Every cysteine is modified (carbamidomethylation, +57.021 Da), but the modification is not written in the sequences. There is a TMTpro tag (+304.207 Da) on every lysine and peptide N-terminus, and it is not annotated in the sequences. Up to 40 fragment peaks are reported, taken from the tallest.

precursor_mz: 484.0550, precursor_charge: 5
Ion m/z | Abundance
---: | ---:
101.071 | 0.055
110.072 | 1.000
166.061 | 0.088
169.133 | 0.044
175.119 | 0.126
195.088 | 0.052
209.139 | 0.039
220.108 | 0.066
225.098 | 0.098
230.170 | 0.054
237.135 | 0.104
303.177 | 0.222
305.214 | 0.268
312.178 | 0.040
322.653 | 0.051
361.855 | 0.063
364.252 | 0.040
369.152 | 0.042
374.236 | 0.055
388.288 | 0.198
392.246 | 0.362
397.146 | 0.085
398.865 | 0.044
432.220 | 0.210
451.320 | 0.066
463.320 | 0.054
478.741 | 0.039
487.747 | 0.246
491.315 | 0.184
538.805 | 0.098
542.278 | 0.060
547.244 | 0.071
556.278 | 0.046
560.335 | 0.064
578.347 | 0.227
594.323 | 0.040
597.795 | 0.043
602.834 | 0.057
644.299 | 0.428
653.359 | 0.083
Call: SVSHGSN(+0.98)HTQKPDEQR
Probability correct: 95%
Other contenders: none found
Modifications: deamidation on N7 | Elemental formula: C88[13C]14H164N28[15N]4O35 | Calculated mass: 2415.2388 Da | Precursor mass error: -0.1 ppm | Share of listed intensity explained: 82% | Backbone bonds with an ion: 12 of 15 | Measured neutral mass: 2415.239 Da | Order not fixed by the main ion series: H4-N7
Ion assignments: 101.071 -> imm. Q | 110.072 -> imm. H | 175.119 -> y1 | 195.088 -> internal HG | 225.098 -> internal SH | 303.177 -> y2 | 305.214 -> whole tag | 322.653 -> y5^2 | 364.252 -> a1 | 369.152 -> internal SHGS | 392.246 -> b1 | 397.146 -> internal HGSN(+0.98) | 432.220 -> y3 | 463.320 -> a2 | 478.741 -> b7-H2O^2 | 487.747 -> b7^2 | 491.315 -> b2 | 538.805 -> y6^2 | 547.244 -> y4 | 556.278 -> b8^2 | 560.335 -> b3-H2O | 578.347 -> b3 | 594.323 -> y7-NH3^2 | 597.795 -> b9-H2O^2 | 602.834 -> y7^2 | 644.299 -> y5 | 653.359 -> y8^2

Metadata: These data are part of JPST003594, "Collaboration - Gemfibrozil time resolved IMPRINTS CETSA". Sample from Homo sapiens. Experimental condition: strain: PC3; fraction: 5. Digested with trypsin. Tandem mass spectra were obtained on Q Exactive by means of HCD fragmentation.